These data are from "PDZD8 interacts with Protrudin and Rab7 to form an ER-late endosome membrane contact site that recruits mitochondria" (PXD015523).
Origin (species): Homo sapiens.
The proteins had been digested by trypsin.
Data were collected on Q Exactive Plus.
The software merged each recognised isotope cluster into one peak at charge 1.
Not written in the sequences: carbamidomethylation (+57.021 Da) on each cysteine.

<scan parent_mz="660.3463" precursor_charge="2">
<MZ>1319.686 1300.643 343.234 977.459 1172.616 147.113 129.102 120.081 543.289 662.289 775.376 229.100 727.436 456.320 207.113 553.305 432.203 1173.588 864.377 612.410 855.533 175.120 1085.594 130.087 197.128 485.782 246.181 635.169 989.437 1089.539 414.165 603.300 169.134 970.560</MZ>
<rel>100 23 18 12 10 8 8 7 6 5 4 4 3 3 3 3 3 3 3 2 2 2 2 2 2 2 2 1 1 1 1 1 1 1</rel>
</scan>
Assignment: FSDDKDGVLPVK, probability 0.99
Monoisotopic mass: 1318.6769 Da; Matched intensity: 78%; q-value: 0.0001; Protein match: Rab3 GTPase-activating protein non-catalytic subunit (RAB3GAP2, Q9H2M9); Species: Homo sapiens; Order not shown by the fragments: G7-V8
Peak assignments: 1319.686 prec, 343.234 y3, 977.459 b9, 1172.616 y11, 147.113 y1, 129.102 y1-H2O, 120.081 imm F, 543.289 y10++, 727.436 y7, 456.320 y4, 207.113 a2, 1173.588 b11, 864.377 b8, 612.410 y6, 855.533 y8, 1085.594 y10, 130.087 y1-NH3, 485.782 y9++, 246.181 y2, 970.560 y9